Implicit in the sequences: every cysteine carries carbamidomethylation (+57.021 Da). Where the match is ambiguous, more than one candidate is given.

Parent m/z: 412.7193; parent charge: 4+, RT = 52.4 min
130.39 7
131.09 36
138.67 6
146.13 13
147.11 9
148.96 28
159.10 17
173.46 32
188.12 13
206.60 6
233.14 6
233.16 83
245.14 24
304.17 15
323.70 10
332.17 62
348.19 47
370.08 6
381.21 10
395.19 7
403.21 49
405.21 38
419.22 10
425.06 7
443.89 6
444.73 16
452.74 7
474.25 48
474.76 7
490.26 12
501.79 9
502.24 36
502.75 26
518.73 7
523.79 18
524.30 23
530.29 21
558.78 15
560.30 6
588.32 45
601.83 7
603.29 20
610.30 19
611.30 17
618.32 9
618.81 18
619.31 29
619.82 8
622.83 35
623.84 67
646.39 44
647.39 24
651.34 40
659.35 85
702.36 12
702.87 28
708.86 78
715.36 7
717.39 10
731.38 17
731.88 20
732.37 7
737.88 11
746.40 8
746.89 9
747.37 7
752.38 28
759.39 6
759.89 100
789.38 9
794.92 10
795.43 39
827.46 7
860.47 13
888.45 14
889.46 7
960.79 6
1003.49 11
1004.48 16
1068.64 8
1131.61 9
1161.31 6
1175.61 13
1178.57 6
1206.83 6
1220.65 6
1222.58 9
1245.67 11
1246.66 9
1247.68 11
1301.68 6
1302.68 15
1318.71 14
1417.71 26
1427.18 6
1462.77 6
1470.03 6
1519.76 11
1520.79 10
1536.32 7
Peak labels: 147.11 = y_1, 419.22 = y_5, 490.26 = y_6, 1519.76 = y_16, 131.09 = z_1, 188.12 = z_2, 245.14 = z_3, 332.17 = z_4, 403.21 = z_5, 474.25 = z_6, 603.29 = z_7, 702.36 = z_8, 789.38 = z_9, 395.19 = z_9^2, 888.45 = z_10, 444.73 = z_10^2, 1003.49 = z_11, 502.24 = z_11^2, 558.78 = z_12^2, 622.83 = z_13^2, 1301.68 = z_14, 651.34 = z_14^2, 708.86 = z_15^2, 752.38 = z_16^2, 146.13 = c_1, 233.16 = c_2, 348.19 = c_3, 405.21 = c_4, 646.39 = c_6, 323.70 = c_6^2, 381.21 = c_7^2, 860.47 = c_8, 523.79 = c_10^2, 1175.61 = c_11, 588.32 = c_11^2, 1246.66 = c_12, 623.84 = c_12^2, 659.35 = c_13^2, 702.87 = c_14^2, 731.38 = c_15^2, 759.89 = c_16^2, 889.46 = z_10+H, 1004.48 = z_11+H, 1245.67 = z_13+H, 1302.68 = z_14+H, 1417.71 = z_15+H, 524.30 = c_10^2 13C, 731.88 = c_15^2 13C
ID: KSDGKIDVSVEAASGGK
Conf.: 99%
Alternatives: n/a
PTMs: none
Chemical formula: C68H118N20O27
Mass error: +0.3 ppm
Intensity explained: 70%
Backbone bonds with an ion: 16 of 16
Taxon: Mus musculus
Observed mass: 1646.848 Da
Order not fixed by the main ion series: none

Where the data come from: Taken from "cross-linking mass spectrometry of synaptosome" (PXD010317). Derived from Mus musculus. Experimental condition: run type: fraction series; strain: C57BL/6; material: hippocampus; extract: synaptosome fraction; treatment: DSSO cross-linking; fraction: SCX fraction 18. Proteins were subjected to digestion with trypsin. Recorded with ETD fragmentation (instrument: LTQ Orbitrap Elite).